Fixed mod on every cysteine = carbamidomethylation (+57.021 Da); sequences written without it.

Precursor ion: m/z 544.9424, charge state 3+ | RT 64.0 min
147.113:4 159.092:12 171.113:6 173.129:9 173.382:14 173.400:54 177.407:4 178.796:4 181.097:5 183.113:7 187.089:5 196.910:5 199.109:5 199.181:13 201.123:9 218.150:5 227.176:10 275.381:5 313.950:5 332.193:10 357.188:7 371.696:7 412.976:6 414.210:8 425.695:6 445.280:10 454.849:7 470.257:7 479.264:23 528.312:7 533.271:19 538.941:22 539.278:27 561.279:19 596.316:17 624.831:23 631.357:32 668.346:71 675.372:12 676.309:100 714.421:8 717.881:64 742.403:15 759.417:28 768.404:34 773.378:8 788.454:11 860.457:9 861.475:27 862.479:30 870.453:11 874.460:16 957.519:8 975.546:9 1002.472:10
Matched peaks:
- y1 +K, 147.113
- y2 +A, 218.150
- y3 +N, 332.193
- y4 +L, 445.280
- y5 +W, 631.357
- y6 +Q, 759.417
- y7 +T, 860.457
- y8 +P, 957.519
- y8^2, 479.264
- b3 +RAE, 357.188
- b4 +G, 414.210
- b5 +F, 561.279
- b6 +D, 676.309
- b9 +PTQ, 1002.472
- y2-NH3, 201.123
- y6-NH3^2, 371.696
- y8-H2O^2, 470.257
- precursor-H2O^3, 538.941
- imm W, 159.092
- precursor-H2O^3 13C, 539.278
Proposed sequence: RAEGFDPTQWLNAK, high
Elemental formula: C73H109N21O22; Theoretical neutral mass: 1631.8056 Da; Matched intensity: 39%; Cleavages seen: 11 of 13; Taxon: Ferrimicrobium acidiphilum; Residues the ladder does not order: R1-E3

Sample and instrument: This one is from Ferrimicrobium acidiphilum DSM 19497. Recorded for this sample: run type: fraction series; strain: DSM 19497; material: cells; fraction: basic reverse phase fraction 01. Digestion: trypsin. Measured on Orbitrap Fusion (HCD).